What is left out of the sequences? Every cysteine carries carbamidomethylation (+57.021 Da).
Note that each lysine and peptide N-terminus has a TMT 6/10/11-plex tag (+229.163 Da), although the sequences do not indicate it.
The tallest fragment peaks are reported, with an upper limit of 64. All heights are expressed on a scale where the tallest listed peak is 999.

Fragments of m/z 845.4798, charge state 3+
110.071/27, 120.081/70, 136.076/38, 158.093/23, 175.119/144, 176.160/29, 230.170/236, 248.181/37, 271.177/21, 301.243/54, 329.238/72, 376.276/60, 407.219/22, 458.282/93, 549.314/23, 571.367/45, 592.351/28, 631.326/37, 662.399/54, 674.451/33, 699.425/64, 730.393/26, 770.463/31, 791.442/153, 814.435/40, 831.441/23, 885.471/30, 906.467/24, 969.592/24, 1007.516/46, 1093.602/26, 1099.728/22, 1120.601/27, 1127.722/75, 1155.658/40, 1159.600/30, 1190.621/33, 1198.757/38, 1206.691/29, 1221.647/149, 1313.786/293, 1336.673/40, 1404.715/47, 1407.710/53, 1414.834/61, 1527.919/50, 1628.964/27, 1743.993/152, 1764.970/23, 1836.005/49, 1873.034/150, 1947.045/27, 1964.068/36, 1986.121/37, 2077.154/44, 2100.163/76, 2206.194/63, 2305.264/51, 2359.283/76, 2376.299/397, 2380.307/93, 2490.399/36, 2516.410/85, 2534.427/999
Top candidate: VELQAKADTLTDEINFLR - secure
Elemental formula: C107[13C]8H190N26[15N]2O35; Explained intensity: 72%; Residues the ladder does not order: F16-L17
Annotated peaks: {"Imm-F": 120.081, "y_1-17": 158.093, "y_1": 175.119, "whole tag": 230.170, "y_2-17": 271.177, "a_1": 301.243, "b_1": 329.238, "b_2": 458.282, "y_4": 549.314, "b_3": 571.367, "y_5": 662.399, "b_4": 699.425, "b_5": 770.463, "y_6": 791.442, "y_7": 906.467, "y_8": 1007.516, "a_6": 1099.728, "y_9": 1120.601, "b_6": 1127.722, "b_7": 1198.757, "y_10": 1221.647, "b_8": 1313.786, "y_11": 1336.673, "y_12": 1407.710, "b_9": 1414.834, "b_10": 1527.919, "b_11": 1628.964, "b_12": 1743.993, "y_13": 1764.970, "y_14": 1836.005, "b_13": 1873.034, "y_15-17": 1947.045, "y_15": 1964.068, "b_14": 1986.121, "y_16": 2077.154, "b_15": 2100.163, "y_17": 2206.194, "parent": 2534.427}

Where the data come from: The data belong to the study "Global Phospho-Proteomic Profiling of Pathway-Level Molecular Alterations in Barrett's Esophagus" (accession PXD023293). Sample source (organism): Homo sapiens. Recorded for this sample: material: esophageal biopsy; multiplexed: Barrett's esophagus, paired adjacent normal and non-Barrett's control biopsies. Peptides were generated by digestion with trypsin. The experiment used Q Exactive HF-X as its mass spectrometer. Processing: isotope clusters collapsed and converted to charge 1; other peaks left as measured.